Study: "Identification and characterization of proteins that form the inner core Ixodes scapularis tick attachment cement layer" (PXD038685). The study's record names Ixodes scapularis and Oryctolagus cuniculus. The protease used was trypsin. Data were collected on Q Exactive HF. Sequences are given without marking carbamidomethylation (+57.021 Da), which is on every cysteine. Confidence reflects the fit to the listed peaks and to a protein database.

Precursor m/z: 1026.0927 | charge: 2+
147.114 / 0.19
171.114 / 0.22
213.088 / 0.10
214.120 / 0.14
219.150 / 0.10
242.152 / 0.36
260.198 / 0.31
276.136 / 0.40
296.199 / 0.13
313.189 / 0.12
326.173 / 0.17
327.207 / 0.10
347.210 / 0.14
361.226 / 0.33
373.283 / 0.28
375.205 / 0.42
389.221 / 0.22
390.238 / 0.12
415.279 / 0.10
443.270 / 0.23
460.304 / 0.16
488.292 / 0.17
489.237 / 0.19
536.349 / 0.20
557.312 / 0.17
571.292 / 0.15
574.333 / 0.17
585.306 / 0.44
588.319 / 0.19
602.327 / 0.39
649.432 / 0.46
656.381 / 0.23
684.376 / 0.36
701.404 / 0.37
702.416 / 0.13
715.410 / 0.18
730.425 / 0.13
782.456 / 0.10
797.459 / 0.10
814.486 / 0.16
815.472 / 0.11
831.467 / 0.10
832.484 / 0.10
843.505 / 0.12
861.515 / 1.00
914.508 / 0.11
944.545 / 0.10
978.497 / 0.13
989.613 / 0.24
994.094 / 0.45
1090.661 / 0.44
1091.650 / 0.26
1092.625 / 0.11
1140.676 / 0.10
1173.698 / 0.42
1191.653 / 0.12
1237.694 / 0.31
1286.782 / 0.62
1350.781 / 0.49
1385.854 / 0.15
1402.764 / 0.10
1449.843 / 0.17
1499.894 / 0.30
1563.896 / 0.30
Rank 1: IGAFVNVLM(ox)TKPDLYLLK
Posterior probability: 0.99
Mods: oxidation on M9 | Matched intensity: 78% | Precursor neutral mass: 2050.171 Da | Order not shown by the fragments: I1-G2, P12-D13
Explained peaks:
mz,ion
147.114,y1
171.114,b2
213.088,int(PD)
214.120,int(VN)
242.152,b3
260.198,y2
276.136,int(GAF)
313.189,int(VNV)
326.173,int(PDL)
327.207,int(NVL)
361.226,a4
373.283,y3
375.205,int(GAFV)
389.221,b4
390.238,int(LYL)
488.292,b5
489.237,int(PDLY)
536.349,y4
585.306,b6-NH3
602.327,int(PDLYL)
649.432,y5
684.376,b7-NH3
701.404,b7
715.410,int(PDLYLL)
782.456,y13++
797.459,b8-NH3
814.486,b8
843.505,y7-H2O
861.515,y7
989.613,y8
994.094,prec-CH4SO++
1090.661,y9
1173.698,y10-CH4SO
1237.694,y10
1286.782,y11-CH4SO
1350.781,y11
1385.854,y12-CH4SO
1402.764,b13
1449.843,y12
1499.894,y13-CH4SO
1563.896,y13